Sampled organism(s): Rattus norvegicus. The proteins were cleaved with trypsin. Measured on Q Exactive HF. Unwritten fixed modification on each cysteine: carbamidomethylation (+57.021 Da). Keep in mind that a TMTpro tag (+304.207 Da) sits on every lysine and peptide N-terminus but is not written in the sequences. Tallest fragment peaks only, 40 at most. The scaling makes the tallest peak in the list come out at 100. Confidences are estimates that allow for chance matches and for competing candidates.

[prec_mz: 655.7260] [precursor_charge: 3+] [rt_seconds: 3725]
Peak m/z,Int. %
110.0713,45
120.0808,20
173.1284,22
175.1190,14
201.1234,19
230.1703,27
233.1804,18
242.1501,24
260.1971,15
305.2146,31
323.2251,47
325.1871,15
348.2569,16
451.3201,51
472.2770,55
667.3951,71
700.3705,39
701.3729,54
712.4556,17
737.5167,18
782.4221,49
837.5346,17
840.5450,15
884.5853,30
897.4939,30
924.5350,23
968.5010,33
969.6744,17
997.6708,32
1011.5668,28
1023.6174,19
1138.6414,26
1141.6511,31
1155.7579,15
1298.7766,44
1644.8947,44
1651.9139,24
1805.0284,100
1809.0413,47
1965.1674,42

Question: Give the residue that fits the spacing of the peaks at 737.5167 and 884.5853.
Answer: Peak-to-peak difference 147.0686; matches phenylalanine (F), residue mass 147.0684.

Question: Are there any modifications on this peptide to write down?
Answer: Reportable modification: yes; deamidation on N5.

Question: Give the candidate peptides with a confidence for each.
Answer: KFIWN(deam)SEK
ID confidence: 0.99

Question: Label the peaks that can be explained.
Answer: 667.3951: y3, 451.3201: y1, 782.4221: y4, 1298.7766: b5, 1965.1674: precursor, 968.5010: y5, 997.6708: b3, 305.2146: whole tag, 884.5853: b2, 120.0808: imm(F), 737.5167: b1, 969.6744: a3

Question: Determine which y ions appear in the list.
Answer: y1, y3, y4 and y5.

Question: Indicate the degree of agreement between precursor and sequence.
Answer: m/z (calc) = 655.7257; error = +0.5 ppm.